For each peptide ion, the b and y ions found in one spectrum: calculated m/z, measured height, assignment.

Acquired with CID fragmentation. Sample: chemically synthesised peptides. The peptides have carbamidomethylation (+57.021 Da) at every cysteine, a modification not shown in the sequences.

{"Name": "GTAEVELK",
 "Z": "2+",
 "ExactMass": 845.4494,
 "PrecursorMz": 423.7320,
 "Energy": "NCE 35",
 "ions": [[147.113,6,"y(1)"],[159.076,23,"b(2)"],[260.197,11,"y(2)"],[344.697,20,"y(6)^2+"],[359.156,9,"b(4)"],[389.239,11,"y(3)"],[395.221,17,"y(7)^2+"],[458.225,6,"b(5)"],[488.308,23,"y(4)"],[587.267,9,"b(6)"],[617.350,31,"y(5)"],[688.388,100,"y(6)"],[700.351,9,"b(7)"]]}

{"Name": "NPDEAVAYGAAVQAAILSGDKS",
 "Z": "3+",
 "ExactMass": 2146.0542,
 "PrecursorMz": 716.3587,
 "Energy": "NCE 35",
 "ions": [[406.193,6,"y(4)"],[493.225,12,"y(5)"],[495.267,4,"y(10)^2+"],[580.320,4,"y(12)^2+"],[606.309,8,"y(6)"],[615.838,4,"y(13)^2+"],[626.278,10,"b(6)"],[697.315,100,"b(7)"],[790.430,8,"y(8)"],[860.378,6,"b(8)"],[861.468,6,"y(9)"],[910.973,4,"y(19)^2+"],[917.400,2,"b(9)"],[968.487,2,"y(20)^2+"],[988.437,4,"b(10)"],[989.526,45,"y(10)"],[1017.013,2,"y(21)^2+"],[1021.513,2,"b(21)^2+"],[1059.474,4,"b(11)"],[1158.543,4,"b(12)"]]}

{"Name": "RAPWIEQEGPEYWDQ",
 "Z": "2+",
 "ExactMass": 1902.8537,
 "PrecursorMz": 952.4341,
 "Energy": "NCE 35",
 "ions": [[448.183,15,"y(3)"],[511.278,14,"b(4)"],[611.246,11,"y(4)"],[624.362,36,"b(5)"],[647.315,4,"b(11)^2+"],[728.846,28,"b(12)^2+"],[740.289,1,"y(5)"],[753.404,33,"b(6)"],[821.886,80,"b(13)^2+"],[837.341,22,"y(6)"],[879.400,100,"b(14)^2+"],[881.463,32,"b(7)"],[894.363,46,"y(7)"],[1010.505,71,"b(8)"],[1023.405,19,"y(8)"],[1067.527,30,"b(9)"],[1151.464,17,"y(9)"],[1164.580,2,"b(10)"],[1280.507,22,"y(10)"],[1293.622,39,"b(11)"],[1393.591,10,"y(11)"],[1456.686,56,"b(12)"],[1642.765,20,"b(13)"],[1676.723,15,"y(13)"],[1757.792,5,"b(14)"]]}

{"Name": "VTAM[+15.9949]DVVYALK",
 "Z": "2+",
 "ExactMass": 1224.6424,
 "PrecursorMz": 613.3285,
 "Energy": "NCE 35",
 "ions": [[201.123,10,"b(2)"],[260.197,7,"y(2)"],[272.160,1,"b(3)"],[331.234,14,"y(3)"],[419.196,9,"b(4)"],[477.752,15,"y(8)^2+"],[494.297,39,"y(4)"],[513.270,100,"y(9)^2+"],[534.223,12,"b(5)"],[563.794,52,"y(10)^2+"],[593.366,32,"y(5)"],[633.291,9,"b(6)"],[692.434,17,"y(6)"],[732.360,10,"b(7)"],[807.461,52,"y(7)"],[895.423,5,"b(8)"],[954.496,32,"y(8)"],[966.460,8,"b(9)"],[1025.534,63,"y(9)"],[1079.544,10,"b(10)"],[1126.581,7,"y(10)"]]}

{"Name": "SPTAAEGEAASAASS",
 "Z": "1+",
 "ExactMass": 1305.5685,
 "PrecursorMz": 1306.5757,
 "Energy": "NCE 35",
 "ions": [[557.257,4,"b(6)"],[614.278,3,"b(7)"],[693.305,1,"y(8)"],[743.321,19,"b(8)"],[750.326,5,"y(9)"],[814.358,26,"b(9)"],[885.395,47,"b(10)"],[950.406,11,"y(11)"],[972.427,36,"b(11)"],[1021.443,4,"y(12)"],[1043.464,65,"b(12)"],[1114.501,100,"b(13)"],[1201.533,46,"b(14)"]]}

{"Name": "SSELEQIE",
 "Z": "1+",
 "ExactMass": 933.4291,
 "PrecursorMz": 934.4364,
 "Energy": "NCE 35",
 "ions": [[389.203,6,"y(3)"],[417.198,3,"b(4)"],[518.246,2,"y(4)"],[546.241,9,"b(5)"],[631.330,3,"y(5)"],[674.299,23,"b(6)"],[760.372,3,"y(6)"],[787.383,100,"b(7)"]]}

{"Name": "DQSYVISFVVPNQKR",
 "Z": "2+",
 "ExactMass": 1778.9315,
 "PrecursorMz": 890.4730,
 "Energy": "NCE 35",
 "ions": [[331.125,1,"b(3)"],[431.272,2,"y(3)"],[494.188,3,"b(4)"],[537.806,1,"y(9)^2+"],[545.315,2,"y(4)"],[593.257,8,"b(5)"],[594.348,5,"y(10)^2+"],[642.368,100,"y(5)"],[643.883,37,"y(11)^2+"],[706.341,5,"b(6)"],[725.414,6,"y(12)^2+"],[741.437,45,"y(6)"],[768.930,10,"y(13)^2+"],[793.373,4,"b(7)"],[832.960,31,"y(14)^2+"],[840.505,29,"y(7)"],[940.441,3,"b(8)"],[987.573,24,"y(8)"],[1039.510,10,"b(9)"],[1074.605,59,"y(9)"],[1138.578,7,"b(10)"],[1187.690,38,"y(10)"],[1286.758,10,"y(11)"],[1536.853,1,"y(13)"]]}